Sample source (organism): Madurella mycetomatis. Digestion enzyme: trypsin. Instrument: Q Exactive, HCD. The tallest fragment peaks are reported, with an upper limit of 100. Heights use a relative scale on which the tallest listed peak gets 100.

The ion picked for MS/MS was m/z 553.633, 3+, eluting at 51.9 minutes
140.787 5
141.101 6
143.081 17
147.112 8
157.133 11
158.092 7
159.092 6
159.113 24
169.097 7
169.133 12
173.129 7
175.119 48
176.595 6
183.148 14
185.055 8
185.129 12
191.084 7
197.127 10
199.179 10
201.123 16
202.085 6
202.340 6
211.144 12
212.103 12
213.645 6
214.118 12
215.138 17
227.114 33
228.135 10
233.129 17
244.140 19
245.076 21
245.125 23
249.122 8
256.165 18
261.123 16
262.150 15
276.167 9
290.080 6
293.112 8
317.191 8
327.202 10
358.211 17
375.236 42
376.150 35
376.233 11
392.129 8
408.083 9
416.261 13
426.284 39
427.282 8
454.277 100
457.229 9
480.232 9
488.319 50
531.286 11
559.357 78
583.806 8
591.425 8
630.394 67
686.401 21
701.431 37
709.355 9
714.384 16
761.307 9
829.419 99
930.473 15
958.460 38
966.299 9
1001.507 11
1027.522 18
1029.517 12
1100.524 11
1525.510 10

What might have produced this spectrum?
SRPLPYDEAAALLSR
Certainty: confident

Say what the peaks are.
  143.081 internal AA
  157.133 internal AL-CO
  158.092 y1-NH3
  173.129 internal LS-CO
  175.119 y1
  183.148 internal PL-CO
  185.129 internal AL
  201.123 internal LS
  211.144 internal PL
  214.118 internal AAA
  227.114 b2-NH3
  233.129 internal PY-CO
  244.140 b2
  245.076 internal DE
  245.125 y2-NH3
  256.165 internal AAL
  261.123 internal PY
  262.150 y2
  276.167 b5++
  327.202 internal AAAL
  358.211 y3-NH3
  375.236 y3
  376.150 internal PYD
  426.284 a4
  454.277 b4
  488.319 y4
  559.357 y5
  630.394 y6
  686.401 a6
  701.431 y7
  714.384 b6
  829.419 b7
  930.473 a8
  958.460 b8
  1100.524 b10

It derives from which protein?
PCI domain-containing protein (MMYC01_208619, A0A175VVG9), residues 15 to 29.

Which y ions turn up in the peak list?
y1, y2, y3, y4, y5, y6 and y7.

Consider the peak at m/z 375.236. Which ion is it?
The ion y3 accounts for m/z 375.236: the last 3 residues (LSR), charge 1+.

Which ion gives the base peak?
The signal at m/z 454.277 corresponds to b4, namely the first 4 residues (SRPL), charge 1+.